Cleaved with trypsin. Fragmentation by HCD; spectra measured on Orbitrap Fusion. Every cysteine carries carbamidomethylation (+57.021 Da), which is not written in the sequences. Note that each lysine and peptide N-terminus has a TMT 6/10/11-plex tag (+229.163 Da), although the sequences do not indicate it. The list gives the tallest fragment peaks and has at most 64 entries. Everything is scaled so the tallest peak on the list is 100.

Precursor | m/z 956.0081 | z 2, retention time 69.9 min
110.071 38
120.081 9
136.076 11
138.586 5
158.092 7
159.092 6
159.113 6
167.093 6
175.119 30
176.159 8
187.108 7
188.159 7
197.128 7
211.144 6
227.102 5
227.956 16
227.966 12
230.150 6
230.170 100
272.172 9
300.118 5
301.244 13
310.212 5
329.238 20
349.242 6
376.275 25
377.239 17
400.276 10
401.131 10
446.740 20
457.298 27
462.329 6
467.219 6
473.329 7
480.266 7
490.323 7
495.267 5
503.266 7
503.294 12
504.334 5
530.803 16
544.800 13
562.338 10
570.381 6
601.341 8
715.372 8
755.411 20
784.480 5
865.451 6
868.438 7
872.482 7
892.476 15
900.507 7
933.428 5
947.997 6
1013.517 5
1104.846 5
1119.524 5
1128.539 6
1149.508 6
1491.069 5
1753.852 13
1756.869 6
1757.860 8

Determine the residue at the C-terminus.
The residue is lysine (K).

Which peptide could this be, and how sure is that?
VQIVDDFSTDADK (prob. 0.99)

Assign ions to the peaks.
120.081 → F immonium
230.170 → cleaved tag
301.244 → a1
329.238 → b1
376.275 → y1
457.298 → b2
562.338 → y3
570.381 → b3
784.480 → b5
865.451 → y6

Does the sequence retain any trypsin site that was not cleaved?
None present.

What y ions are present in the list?
y1, y3 and y6.